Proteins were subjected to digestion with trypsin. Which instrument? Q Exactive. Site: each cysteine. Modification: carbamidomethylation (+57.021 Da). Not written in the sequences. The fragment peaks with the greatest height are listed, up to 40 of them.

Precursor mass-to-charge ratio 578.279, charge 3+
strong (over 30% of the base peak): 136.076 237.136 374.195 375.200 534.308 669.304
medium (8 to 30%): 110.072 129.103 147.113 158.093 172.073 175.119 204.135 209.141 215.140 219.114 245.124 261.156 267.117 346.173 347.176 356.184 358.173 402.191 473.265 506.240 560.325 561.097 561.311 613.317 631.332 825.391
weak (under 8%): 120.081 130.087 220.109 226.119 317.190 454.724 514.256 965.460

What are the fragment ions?
| m/z | ion |
|---|---|
| 147.11 | y1+ |
| 204.14 | y2+ |
| 261.16 | y3+ |
| 375.20 | y4+ |
| 506.24 | y5+ |
| 669.30 | y6+ |
| 825.39 | y8+ |
| 237.14 | b2+ |
| 374.20 | b3+ |
| 473.27 | b4+ |
| 631.33 | b6+ |
| 454.72 | b8++ |
| 965.46 | b9+ |
| 129.10 | y1-H2O+ |
| 130.09 | y1-NH3+ |
| 358.17 | y4-NH3+ |
| 356.18 | b3-H2O+ |
| 613.32 | b6-H2O+ |
| 209.14 | a2+ |
| 172.07 | int NG |
| 110.07 | imm. H |
| 136.08 | imm. Y |

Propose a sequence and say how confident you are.
VHHVGTYNGVYMNGGK - confident, 99%